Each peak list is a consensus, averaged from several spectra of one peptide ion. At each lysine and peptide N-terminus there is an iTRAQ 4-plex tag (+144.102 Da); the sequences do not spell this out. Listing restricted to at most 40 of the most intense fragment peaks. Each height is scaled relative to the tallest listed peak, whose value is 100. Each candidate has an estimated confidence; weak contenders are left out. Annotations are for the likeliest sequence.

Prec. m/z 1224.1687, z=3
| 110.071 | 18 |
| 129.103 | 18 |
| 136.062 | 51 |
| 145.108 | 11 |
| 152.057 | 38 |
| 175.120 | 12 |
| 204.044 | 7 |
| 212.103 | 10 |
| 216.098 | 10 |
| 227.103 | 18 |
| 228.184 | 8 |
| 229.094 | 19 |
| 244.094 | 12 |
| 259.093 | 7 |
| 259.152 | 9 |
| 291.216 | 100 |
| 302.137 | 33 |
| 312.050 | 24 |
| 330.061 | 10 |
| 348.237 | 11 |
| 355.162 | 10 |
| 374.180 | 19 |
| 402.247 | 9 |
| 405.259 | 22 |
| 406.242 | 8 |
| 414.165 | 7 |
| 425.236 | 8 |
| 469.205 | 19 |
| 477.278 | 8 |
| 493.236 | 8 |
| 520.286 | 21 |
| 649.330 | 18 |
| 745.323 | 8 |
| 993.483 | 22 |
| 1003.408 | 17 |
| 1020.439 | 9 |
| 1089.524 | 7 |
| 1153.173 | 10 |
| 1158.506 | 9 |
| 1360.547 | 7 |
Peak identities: y1 291.216; y2 406.242; y3 520.286; y4 649.330; b1 259.152; b2 374.180; b5 745.323; b7 1003.408; b10 1360.547; y8-H3PO4 1089.524; intact tag 145.108
Sequence: NDQNEEEQNDEPTNKNS[Phospho]EEES[Phospho]IENDK, possible or NDQNEEEQNDEPT[Phospho]NKNSEEES[Phospho]IENDK, unlikely or NDQNEEEQNDEPT[Phospho]NKNS[Phospho]EEESIENDK, unlikely
These differ only in where the modification sits.

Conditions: The sample under study is from Plasmodium falciparum. Fragmentation mode: HCD.